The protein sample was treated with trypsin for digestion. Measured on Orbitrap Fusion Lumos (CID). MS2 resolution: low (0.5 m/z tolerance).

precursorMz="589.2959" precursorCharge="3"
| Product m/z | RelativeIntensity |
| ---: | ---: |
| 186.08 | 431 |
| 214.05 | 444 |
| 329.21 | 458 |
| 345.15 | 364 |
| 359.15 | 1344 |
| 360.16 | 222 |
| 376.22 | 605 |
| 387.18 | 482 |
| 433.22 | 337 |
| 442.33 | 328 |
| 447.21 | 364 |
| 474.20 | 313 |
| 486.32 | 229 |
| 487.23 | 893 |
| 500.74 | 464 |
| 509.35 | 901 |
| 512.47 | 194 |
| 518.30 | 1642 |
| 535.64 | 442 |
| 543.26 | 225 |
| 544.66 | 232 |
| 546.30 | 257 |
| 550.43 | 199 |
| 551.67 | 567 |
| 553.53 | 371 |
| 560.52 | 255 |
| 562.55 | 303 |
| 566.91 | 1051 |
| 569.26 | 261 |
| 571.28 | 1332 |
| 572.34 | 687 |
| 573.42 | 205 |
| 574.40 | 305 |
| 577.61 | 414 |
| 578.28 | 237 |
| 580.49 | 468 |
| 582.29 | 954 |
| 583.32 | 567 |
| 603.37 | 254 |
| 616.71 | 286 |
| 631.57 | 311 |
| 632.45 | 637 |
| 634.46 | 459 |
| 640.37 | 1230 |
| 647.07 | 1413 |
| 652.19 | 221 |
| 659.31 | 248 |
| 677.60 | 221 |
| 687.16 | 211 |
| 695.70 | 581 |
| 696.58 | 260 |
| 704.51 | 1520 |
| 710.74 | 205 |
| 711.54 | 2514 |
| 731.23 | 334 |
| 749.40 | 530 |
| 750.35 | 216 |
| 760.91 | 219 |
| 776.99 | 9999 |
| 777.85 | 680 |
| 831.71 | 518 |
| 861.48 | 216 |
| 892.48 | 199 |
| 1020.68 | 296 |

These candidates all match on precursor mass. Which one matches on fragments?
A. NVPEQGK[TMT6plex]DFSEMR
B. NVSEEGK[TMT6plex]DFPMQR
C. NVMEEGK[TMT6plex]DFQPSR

C; NVMEEGK[TMT6plex]DFQPSR. Matched b and y ions per candidate: 4 for A, 5 for B and 17 for C.

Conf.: near certain
Annotated peaks: 186.08 a2, 214.05 b2, 345.15 b3, 359.15 y3, 360.16 y3 13C, 474.20 b4, 487.23 y4, 509.35 b7^2, 518.30 y11^3, 566.91 b8^2, 582.29 y8^2, 603.37 b5, 634.46 y5, 640.37 b9^2, 647.07 y9^2, 704.51 b10^2, 711.54 y10^2, 749.40 y6, 750.35 y6 13C, 776.99 y11^2